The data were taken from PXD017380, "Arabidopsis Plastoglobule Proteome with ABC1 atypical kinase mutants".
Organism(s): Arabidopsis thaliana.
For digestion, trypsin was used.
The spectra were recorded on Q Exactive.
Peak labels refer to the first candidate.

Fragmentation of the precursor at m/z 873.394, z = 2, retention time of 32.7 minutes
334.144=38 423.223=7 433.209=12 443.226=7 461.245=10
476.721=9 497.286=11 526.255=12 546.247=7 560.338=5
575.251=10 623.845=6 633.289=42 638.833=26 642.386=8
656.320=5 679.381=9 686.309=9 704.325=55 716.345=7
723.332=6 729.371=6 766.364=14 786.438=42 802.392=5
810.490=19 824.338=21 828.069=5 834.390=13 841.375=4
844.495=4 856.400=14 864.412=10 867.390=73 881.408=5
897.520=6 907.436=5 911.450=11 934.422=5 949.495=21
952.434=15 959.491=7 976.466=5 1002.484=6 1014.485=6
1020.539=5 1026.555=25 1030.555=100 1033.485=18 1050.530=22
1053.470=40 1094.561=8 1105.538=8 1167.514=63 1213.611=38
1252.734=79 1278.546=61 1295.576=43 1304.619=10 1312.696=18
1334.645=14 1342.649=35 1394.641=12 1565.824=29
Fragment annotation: 334.144 b3-H2O, 433.209 b4-H2O, 443.226 y4-H2O, 575.251 y10-H2O(2+), 633.289 y6, 686.309 y7-H2O, 704.325 y7, 867.390 y8, 1053.470 y9, 1167.514 y10, 1278.546 y11-NH3, 1295.576 y11, 1394.641 y12
Peptide call: YSTVQNWYAGDEQGK
Estimated confidence: 99%
Mods: none | Elemental formula: C77H108N20O27 | Monoisotopic mass: 1744.7693 Da | Share of listed intensity explained: 37% | Bonds covered: 7 of 14 | Neutral mass: 1744.773 Da